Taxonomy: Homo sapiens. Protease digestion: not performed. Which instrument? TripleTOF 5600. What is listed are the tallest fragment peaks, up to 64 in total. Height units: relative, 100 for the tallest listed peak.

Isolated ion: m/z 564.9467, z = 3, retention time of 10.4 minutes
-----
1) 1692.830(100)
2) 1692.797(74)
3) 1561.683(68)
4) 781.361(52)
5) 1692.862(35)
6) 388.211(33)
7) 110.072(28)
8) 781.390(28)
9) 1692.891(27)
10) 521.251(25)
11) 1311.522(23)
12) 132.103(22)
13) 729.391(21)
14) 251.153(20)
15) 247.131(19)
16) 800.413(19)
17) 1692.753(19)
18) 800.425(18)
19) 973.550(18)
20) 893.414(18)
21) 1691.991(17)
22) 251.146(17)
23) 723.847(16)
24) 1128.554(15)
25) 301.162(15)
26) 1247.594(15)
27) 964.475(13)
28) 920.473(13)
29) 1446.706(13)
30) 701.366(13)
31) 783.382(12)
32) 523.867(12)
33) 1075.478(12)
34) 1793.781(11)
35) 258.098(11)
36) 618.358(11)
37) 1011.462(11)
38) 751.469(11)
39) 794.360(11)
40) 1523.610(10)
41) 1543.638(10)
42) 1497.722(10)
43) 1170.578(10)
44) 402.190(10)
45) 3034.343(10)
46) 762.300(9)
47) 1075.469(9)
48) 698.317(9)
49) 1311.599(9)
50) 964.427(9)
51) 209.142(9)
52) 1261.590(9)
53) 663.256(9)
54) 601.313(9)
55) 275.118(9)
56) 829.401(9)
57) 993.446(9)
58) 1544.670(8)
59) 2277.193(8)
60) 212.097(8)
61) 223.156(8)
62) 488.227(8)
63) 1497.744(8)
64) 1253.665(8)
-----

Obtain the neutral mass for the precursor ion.
The neutral mass is 1691.818 Da, from (m/z − 1.00728) × 3.

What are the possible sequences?
LHHVNQAVRDM(+15.99)EDL
Certainty: very high, 99%

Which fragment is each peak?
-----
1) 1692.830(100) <precursor>
2) 1692.797(74) <unassigned>
3) 1561.683(68) <unassigned>
4) 781.361(52) <b13^2>
5) 1692.862(35) <unassigned>
6) 388.211(33) <b3>
7) 110.072(28) <H immonium>
8) 781.390(28) <unassigned>
9) 1692.891(27) <unassigned>
10) 521.251(25) <unassigned>
11) 1311.522(23) <unassigned>
12) 132.103(22) <y1>
13) 729.391(21) <b6>
14) 251.153(20) <b2>
15) 247.131(19) <y2>
16) 800.413(19) <b7>
17) 1692.753(19) <unassigned>
18) 800.425(18) <unassigned>
19) 973.550(18) <unassigned>
20) 893.414(18) <y7>
21) 1691.991(17) <unassigned>
22) 251.146(17) <unassigned>
23) 723.847(16) <b12^2>
24) 1128.554(15) <unassigned>
25) 301.162(15) <b5^2>
26) 1247.594(15) <unassigned>
27) 964.475(13) <unassigned>
28) 920.473(13) <unassigned>
29) 1446.706(13) <b12>
30) 701.366(13) <unassigned>
31) 783.382(12) <b7-17>
32) 523.867(12) <unassigned>
33) 1075.478(12) <unassigned>
34) 1793.781(11) <unassigned>
35) 258.098(11) <unassigned>
36) 618.358(11) <unassigned>
37) 1011.462(11) <unassigned>
38) 751.469(11) <unassigned>
39) 794.360(11) <unassigned>
40) 1523.610(10) <unassigned>
41) 1543.638(10) <unassigned>
42) 1497.722(10) <b13-64>
43) 1170.578(10) <unassigned>
44) 402.190(10) <unassigned>
45) 3034.343(10) <unassigned>
46) 762.300(9) <unassigned>
47) 1075.469(9) <y9-17>
48) 698.317(9) <unassigned>
49) 1311.599(9) <unassigned>
50) 964.427(9) <y8>
51) 209.142(9) <unassigned>
52) 1261.590(9) <unassigned>
53) 663.256(9) <unassigned>
54) 601.313(9) <b5>
55) 275.118(9) <unassigned>
56) 829.401(9) <unassigned>
57) 993.446(9) <unassigned>
58) 1544.670(8) <b13-17>
59) 2277.193(8) <unassigned>
60) 212.097(8) <unassigned>
61) 223.156(8) <a2>
62) 488.227(8) <unassigned>
63) 1497.744(8) <unassigned>
64) 1253.665(8) <unassigned>
-----

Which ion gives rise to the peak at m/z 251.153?
m/z 251.153 corresponds to b2, i.e. the first 2 residues (LH), charge 1+.

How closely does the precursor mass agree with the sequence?
We calculate m/z 564.9423, so the error is +7.9 ppm.

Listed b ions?
b2, b3, b5, b6, b7, b12 and b13.

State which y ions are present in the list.
y1, y2, y7 and y8.